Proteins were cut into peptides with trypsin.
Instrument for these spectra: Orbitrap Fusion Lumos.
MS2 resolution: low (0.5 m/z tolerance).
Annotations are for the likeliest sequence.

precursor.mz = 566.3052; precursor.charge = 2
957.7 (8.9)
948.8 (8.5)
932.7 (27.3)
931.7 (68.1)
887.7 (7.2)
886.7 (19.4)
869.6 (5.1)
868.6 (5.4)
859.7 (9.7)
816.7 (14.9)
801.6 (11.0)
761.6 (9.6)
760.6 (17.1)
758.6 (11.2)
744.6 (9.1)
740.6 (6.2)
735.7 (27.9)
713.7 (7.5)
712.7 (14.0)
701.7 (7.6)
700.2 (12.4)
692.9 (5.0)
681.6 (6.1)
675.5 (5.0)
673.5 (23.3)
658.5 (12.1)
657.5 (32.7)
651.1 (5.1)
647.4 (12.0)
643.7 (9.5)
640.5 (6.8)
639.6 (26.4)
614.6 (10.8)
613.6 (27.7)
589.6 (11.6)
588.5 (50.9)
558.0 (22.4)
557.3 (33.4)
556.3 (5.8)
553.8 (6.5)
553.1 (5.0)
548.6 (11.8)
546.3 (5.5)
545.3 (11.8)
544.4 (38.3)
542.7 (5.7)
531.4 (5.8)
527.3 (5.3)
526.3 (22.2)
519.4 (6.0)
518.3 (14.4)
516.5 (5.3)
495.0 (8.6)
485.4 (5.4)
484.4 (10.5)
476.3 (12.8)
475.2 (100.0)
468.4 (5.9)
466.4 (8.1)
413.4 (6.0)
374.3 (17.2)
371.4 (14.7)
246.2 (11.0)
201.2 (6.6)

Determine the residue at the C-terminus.
Arginine, symbol R.

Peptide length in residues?
Length: 10 residues.

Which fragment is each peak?
y2 (246.2), y3 (374.3), y4 (475.2), y5 (588.5), y6 (701.7), y7 (816.7), y8 (931.7), y8++ (466.4), b2 (201.2), b5 (544.4), b6 (657.5), b7 (758.6), b8 (886.7), b9 (957.7), b4-H2O (413.4), b5-H2O (526.3), b6-H2O (639.6), b7-H2O (740.6), b8-H2O (868.6), a5 (516.5), precursor-H2O++ (557.3), y4 13C (476.3), b5-H2O 13C (527.3), b5 13C (545.3), y5 13C (589.6), b6-H2O 13C (640.5), b6 13C (658.5), b8 13C (887.7), y8 13C (932.7)

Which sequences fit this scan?
SIDDLITQAR
Probability correct: 99%
Competing matches: none

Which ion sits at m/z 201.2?
m/z 201.2 corresponds to b2, i.e. the first 2 residues (SI), charge 1+.

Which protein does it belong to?
dolichyl-diphosphooligosaccharide--protein glycotransferase (STT3B, D8S7P7), residues 33 to 42.

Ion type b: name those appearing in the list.
b2, b5, b6, b7, b8 and b9.